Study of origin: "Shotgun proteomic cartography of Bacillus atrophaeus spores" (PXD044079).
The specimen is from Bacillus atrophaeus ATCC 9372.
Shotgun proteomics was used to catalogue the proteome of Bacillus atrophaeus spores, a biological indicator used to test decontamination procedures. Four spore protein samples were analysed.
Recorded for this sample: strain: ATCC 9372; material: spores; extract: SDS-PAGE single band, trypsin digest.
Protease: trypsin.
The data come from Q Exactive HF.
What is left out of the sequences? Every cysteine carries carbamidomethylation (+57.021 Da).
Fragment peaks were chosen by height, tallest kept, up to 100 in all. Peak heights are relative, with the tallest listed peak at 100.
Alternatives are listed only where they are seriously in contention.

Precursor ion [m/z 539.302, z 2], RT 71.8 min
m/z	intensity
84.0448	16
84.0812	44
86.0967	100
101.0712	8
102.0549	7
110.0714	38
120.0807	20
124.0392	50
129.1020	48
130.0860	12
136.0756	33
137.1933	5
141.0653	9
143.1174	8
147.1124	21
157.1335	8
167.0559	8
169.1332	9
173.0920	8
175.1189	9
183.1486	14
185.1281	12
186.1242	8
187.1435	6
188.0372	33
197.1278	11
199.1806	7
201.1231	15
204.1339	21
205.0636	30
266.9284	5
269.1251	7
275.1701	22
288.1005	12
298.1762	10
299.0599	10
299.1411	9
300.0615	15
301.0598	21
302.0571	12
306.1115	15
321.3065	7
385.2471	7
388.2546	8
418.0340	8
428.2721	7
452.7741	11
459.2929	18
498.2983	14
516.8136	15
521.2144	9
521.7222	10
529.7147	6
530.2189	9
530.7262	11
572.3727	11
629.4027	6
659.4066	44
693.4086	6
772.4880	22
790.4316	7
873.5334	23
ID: GM(+15.99)TLSIALAGK [99%]
Mods: oxidation on M2 | Formula: C46H84N12O15S | Cleavages seen: 9 of 10 | Species: Bacillus atrophaeus
Assignments: 84.0812 (imm. K-NH3), 86.0967 (imm. L/I), 129.1020 (y1-H2O), 130.0860 (y1-NH3), 141.0653 (b2-CH4SO), 147.1124 (y1), 186.1242 (y2-H2O), 204.1339 (y2), 205.0636 (b2), 275.1701 (y3), 288.1005 (b3-H2O), 306.1115 (b3), 388.2546 (y4), 428.2721 (y9-H2O²⁺), 459.2929 (y5), 572.3727 (y6), 659.4066 (y7), 772.4880 (y8), 873.5334 (y9)